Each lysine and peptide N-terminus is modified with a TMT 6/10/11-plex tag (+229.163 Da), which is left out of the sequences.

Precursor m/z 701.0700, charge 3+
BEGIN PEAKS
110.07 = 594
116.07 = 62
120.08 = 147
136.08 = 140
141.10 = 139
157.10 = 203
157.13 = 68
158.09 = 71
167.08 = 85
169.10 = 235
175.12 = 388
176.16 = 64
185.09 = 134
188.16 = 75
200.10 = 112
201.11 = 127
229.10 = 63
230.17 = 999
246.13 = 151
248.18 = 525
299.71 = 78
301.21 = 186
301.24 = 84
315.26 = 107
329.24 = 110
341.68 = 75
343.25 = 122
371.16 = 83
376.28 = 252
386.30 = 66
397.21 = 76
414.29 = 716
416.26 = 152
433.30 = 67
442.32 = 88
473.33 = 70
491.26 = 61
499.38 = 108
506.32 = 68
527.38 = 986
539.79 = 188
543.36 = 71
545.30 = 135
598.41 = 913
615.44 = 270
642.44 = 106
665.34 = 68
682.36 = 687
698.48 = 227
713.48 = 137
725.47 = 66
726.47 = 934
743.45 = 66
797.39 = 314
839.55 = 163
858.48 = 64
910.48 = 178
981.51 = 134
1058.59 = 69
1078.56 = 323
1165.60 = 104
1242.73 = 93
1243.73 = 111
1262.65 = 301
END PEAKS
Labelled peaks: {"230.17": "intact tag", "527.38": "b3", "726.47": "b5", "598.41": "b4", "414.29": "b2", "682.36": "y5", "110.07": "imm. H", "175.12": "y1", "1078.56": "y9", "797.39": "y6", "1262.65": "y11", "169.10": "int(PA)", "698.48": "a5", "157.10": "int(PS-CO)", "539.79": "y9(2+)", "301.21": "b1", "910.48": "y7", "839.55": "b6", "416.26": "y3", "141.10": "int(PA-CO)", "545.30": "y4", "185.09": "int(PS)", "981.51": "y8", "200.10": "int(AQ)", "499.38": "a3", "1165.60": "y10", "167.08": "int(PS-H2O)", "397.21": "int(PAID)", "341.68": "y5(2+)", "158.09": "y1-NH3", "665.34": "y5-NH3", "386.30": "a2", "491.26": "y8(2+)"}
What it could be: {"ALIAQLPSPAIDHEQLR": 0.99}
Modifications: only the fixed ones
Formula: C91[13C]4H158N25[15N]O27
Theoretical neutral mass: 2100.1894 Da
Precursor error: -0.6 ppm
Explained intensity: 74%
From protein: Microtubule-actin cross-linking factor 1, isoforms 6/7 (MACF1, O94854)
Taxon: Homo sapiens
Measured neutral mass: 2100.188 Da
Order not fixed by the main ion series: Q15-L16

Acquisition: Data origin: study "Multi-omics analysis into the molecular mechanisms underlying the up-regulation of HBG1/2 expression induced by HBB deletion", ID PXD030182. The origin of the sample is Homo sapiens. Sample details: strain: HUDEP2; material: cells; mixed conditions: wild type and HBB knockout. The protease here was trypsin. Spectra from LTQ Orbitrap, fragmentation method HCD.